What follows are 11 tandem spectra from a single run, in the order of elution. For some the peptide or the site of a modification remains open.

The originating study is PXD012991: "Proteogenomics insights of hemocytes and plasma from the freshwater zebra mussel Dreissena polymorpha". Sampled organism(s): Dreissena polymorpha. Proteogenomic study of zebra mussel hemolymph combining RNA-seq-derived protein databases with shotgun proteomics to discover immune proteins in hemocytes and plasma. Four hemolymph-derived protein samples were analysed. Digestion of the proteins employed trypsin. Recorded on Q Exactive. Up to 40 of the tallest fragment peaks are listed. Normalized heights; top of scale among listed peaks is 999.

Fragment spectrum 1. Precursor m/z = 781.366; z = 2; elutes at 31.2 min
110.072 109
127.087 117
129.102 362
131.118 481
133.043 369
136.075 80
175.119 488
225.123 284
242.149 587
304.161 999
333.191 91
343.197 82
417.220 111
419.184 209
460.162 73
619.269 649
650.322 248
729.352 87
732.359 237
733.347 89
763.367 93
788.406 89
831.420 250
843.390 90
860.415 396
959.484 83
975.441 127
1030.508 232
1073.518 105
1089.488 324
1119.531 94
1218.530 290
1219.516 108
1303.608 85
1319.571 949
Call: LQTENDQIAEDER isolated at M+1
Estimated confidence: 99%
Cleavages seen: 10 of 12
From protein: Vacuolar protein sorting-associated protein 11 homolog (DPMN_115148, A0A9D4KLC5)
Order not shown by the fragments: L1-Q2, A9-E10
Labelled peaks: y_1+ = 175.119, b_2-NH3+ = 225.123, b_2+ = 242.149, y_2+ = 304.161, b_3+ = 343.197, y_3+ = 419.184, y_5+ = 619.269, y_6+ = 732.359, y_7-NH3+ = 843.390, y_7+ = 860.415, y_8+ = 975.441, y_9+ = 1089.488, y_10+ = 1218.530, y_11+ = 1319.571

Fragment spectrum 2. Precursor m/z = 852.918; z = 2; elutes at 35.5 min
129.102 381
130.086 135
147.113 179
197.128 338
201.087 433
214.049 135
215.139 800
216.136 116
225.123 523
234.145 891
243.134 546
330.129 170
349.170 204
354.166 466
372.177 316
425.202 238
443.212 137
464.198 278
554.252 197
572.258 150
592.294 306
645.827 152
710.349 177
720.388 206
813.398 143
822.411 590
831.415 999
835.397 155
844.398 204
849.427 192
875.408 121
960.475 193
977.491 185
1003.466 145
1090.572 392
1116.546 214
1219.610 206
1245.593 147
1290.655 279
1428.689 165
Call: unassigned

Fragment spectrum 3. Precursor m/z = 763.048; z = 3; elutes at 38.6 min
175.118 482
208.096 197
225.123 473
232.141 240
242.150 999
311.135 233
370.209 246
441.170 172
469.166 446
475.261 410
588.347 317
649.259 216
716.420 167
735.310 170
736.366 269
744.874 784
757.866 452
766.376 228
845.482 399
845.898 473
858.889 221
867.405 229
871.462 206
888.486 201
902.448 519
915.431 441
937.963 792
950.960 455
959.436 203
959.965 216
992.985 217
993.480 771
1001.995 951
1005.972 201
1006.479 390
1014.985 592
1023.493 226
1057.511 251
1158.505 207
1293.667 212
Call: no confident match

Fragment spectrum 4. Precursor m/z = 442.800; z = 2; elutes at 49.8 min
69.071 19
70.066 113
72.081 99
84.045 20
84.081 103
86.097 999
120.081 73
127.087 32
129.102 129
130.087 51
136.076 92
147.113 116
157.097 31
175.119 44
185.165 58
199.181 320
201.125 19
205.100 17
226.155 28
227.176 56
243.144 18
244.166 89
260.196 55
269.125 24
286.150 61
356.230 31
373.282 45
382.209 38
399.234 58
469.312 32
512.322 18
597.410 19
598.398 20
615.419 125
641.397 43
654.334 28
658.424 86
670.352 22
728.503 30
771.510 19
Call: LINK[+43.0058]LLK
Estimated confidence: 75%
Lower-ranked matches: [+43.0058]-LINKLLK 15%
Positional isomers that this scan does not fully resolve.
From protein: Calponin-homology (CH) domain-containing protein (DPMN_010357, A0A9D4S1G5)
Labelled peaks, assuming the first: imm(K-NH3) = 84.081, imm(L/I) = 86.097, y_1-H2O+ = 129.102, y_1-NH3+ = 130.087, y_1+ = 147.113, a_2+ = 199.181, b_2+ = 227.176, y_2+ = 260.196, int NK[+43.0058] = 286.150, y_3+ = 373.282, int INK[+43.0058] = 399.234, b_4+ = 512.322, y_5-NH3+ = 641.397, y_5+ = 658.424, y_6+ = 771.510

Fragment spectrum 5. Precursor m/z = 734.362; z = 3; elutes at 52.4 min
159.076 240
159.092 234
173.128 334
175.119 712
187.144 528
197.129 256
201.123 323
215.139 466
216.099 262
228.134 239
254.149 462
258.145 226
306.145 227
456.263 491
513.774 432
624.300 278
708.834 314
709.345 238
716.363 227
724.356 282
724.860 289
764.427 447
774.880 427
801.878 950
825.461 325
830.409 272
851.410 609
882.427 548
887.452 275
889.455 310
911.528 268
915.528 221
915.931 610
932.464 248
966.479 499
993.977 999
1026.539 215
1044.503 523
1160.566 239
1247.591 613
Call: no peptide assigned

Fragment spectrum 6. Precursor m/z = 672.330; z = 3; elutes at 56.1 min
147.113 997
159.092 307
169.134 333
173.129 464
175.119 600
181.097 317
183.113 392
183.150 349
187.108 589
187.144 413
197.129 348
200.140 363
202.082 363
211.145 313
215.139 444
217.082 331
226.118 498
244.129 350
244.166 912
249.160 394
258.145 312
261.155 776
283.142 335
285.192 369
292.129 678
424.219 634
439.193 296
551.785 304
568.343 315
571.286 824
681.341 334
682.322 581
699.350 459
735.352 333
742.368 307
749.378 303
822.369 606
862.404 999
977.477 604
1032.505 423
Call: YKSNLESESLYQFYNK isolated at M+2
Estimated confidence: 90%
Cleavages seen: 6 of 15
Order not shown by the fragments: Y1-L10
Labelled peaks: y_1+ = 147.113, b_3-H2O++ = 181.097, y_2-NH3+ = 244.129, y_2+ = 261.155, y_3+ = 424.219, y_4+ = 571.286, y_5-NH3+ = 682.322, y_5+ = 699.350, y_6+ = 862.404

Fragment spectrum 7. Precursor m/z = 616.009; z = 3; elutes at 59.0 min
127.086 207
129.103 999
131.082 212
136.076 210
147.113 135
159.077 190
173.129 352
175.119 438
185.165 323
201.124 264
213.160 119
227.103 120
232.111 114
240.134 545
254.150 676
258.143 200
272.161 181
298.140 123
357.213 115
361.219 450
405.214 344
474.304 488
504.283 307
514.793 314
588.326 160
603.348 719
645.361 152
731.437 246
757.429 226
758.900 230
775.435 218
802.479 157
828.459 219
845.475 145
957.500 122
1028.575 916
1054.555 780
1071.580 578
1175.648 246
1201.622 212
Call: no peptide assigned

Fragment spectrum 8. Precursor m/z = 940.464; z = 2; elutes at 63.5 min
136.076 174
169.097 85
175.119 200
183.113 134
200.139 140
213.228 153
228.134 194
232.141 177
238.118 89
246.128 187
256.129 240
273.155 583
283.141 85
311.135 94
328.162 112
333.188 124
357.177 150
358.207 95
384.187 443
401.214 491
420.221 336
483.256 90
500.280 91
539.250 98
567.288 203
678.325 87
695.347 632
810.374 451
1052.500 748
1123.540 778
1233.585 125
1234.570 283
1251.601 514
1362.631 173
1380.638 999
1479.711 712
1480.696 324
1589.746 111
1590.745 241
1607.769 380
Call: TK[+43.0058]QVEQALEDQFSTGR
Estimated confidence: 90%
Cleavages seen: 13 of 15
Order not shown by the fragments: T1-K2, L8-E9
Labelled peaks: y_1+ = 175.119, int QV-CO = 200.139, int QV = 228.134, y_2+ = 232.141, b_2-NH3+ = 256.129, b_2+ = 273.155, y_3+ = 333.188, int QVE = 357.177, b_3-NH3+ = 384.187, b_3+ = 401.214, y_4+ = 420.221, b_4-NH3+ = 483.256, b_4+ = 500.280, y_5+ = 567.288, y_6-NH3+ = 678.325, y_6+ = 695.347, y_7+ = 810.374, y_9+ = 1052.500, y_10+ = 1123.540, y_11-H2O+ = 1233.585, y_11-NH3+ = 1234.570, y_11+ = 1251.601, y_12-H2O+ = 1362.631, y_12+ = 1380.638, y_13+ = 1479.711, y_14-H2O+ = 1589.746, y_14-NH3+ = 1590.745, y_14+ = 1607.769

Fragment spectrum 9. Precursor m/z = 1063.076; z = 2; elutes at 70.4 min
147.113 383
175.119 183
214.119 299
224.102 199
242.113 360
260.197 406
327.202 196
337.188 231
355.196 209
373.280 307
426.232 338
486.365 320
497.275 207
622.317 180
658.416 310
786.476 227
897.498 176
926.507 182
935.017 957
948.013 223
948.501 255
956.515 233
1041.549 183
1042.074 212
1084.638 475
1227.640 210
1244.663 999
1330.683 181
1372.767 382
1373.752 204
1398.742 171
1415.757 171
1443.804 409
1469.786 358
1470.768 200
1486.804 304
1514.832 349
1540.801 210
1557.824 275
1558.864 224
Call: VNPGSLAAK[+43.0058]C[+57.0215]GLQQGDIILK
Estimated confidence: 85%
Cleavages seen: 12 of 19
From protein: PDZ and LIM domain protein Zasp (DPMN_030916, A0A9D4RGT9)
Order not shown by the fragments: V1-N2, P3-L6, G11-Q13, G15-D16
Labelled peaks: y_1+ = 147.113, b_2+ = 214.119, int PGS-H2O = 224.102, int PGS = 242.113, y_2+ = 260.197, int PGSL = 355.196, y_3+ = 373.280, int PGSLA = 426.232, y_4+ = 486.365, int PGSLAA = 497.275, b_7-NH3+ = 622.317, y_6+ = 658.416, y_7+ = 786.476, y_8-NH3+ = 897.498, y_18-NH3++ = 948.013, y_18++ = 956.515, y_10+ = 1084.638, y_11-NH3+ = 1227.640, y_11+ = 1244.663, y_12-NH3+ = 1398.742, y_12+ = 1415.757, y_13-NH3+ = 1469.786, y_13+ = 1486.804, y_14-NH3+ = 1540.801, y_14+ = 1557.824

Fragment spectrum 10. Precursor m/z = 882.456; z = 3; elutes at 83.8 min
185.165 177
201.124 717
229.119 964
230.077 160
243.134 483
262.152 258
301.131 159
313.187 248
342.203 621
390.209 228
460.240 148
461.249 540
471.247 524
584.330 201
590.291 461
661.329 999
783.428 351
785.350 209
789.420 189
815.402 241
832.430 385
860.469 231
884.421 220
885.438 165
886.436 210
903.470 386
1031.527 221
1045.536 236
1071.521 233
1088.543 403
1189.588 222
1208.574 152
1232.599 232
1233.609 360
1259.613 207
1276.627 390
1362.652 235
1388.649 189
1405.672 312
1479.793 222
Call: DLLELQALSSAVESTGQAK[+43.0058]AEAQSR
Estimated confidence: 90%
Cleavages seen: 17 of 24
From protein: Major vault protein (DPMN_006608, A0A9D4MVN2)
Order not shown by the fragments: D1-L2, Q6-A7, L8-V12, S24-R25
Labelled peaks: a_2+ = 201.124, b_2+ = 229.119, int LE = 243.134, y_2+ = 262.152, int LQA = 313.187, b_3+ = 342.203, y_3+ = 390.209, y_4+ = 461.249, b_4+ = 471.247, b_5+ = 584.330, y_5+ = 590.291, y_6+ = 661.329, b_7+ = 783.428, y_7-NH3+ = 815.402, y_7+ = 832.430, y_8-NH3+ = 886.436, y_8+ = 903.470, y_9+ = 1031.527, y_10-NH3+ = 1071.521, y_10+ = 1088.543, y_11+ = 1189.588, y_12+ = 1276.627, y_13-NH3+ = 1388.649, y_13+ = 1405.672

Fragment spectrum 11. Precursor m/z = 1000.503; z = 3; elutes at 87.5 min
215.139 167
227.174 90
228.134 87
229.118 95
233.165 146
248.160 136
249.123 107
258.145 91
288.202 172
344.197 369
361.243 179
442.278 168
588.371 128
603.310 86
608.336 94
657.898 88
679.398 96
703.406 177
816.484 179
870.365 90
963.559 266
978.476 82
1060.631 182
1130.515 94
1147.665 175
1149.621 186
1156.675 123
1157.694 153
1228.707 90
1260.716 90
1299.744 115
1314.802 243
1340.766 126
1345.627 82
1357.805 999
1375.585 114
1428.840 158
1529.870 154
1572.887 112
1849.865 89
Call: ITFLSSDSDHLQFTEQWFIDNIITK isolated at M+1
Estimated confidence: 85%
Cleavages seen: 8 of 24
From protein: Palmitoyl-protein thioesterase 1 (DPMN_073926, A0A9D3YGQ0)
Order not shown by the fragments: I1-T2, F3-Q16, N21-I22, T24-K25
Labelled peaks: b_2+ = 215.139, y_2+ = 248.160, b_3-H2O+ = 344.197, y_3+ = 361.243, y_5+ = 588.371, y_6+ = 703.406, y_7+ = 816.484, y_8+ = 963.559, y_9+ = 1149.621, b_16+ = 1849.865